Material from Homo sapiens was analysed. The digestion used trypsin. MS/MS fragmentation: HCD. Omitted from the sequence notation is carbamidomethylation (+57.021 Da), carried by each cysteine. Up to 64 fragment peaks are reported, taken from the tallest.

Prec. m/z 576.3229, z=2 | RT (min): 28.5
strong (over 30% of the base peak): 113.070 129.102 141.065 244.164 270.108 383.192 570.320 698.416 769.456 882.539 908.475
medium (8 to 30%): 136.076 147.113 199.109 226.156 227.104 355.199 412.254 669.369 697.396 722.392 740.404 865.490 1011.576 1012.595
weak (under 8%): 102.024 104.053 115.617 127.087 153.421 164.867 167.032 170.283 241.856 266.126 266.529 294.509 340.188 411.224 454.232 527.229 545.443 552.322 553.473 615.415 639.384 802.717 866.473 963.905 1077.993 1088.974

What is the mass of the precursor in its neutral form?
1150.631 Da, the result of (m/z minus 1.00728) times 2.

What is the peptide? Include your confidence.
[Carbamyl]-PELAKSAPAPK (prob. 0.99)

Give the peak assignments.
244.16 y2
769.46 y8
270.11 b2
141.07 b1
882.54 y9
383.19 b3
698.42 y7
113.07 a1
570.32 y6
908.48 b9
129.10 y1-H2O
1011.58 y10
412.25 y4
226.16 y2-H2O
722.39 b7-H2O
669.37 b6
355.20 a3
740.40 b7
147.11 y1
454.23 b4
552.32 y6-H2O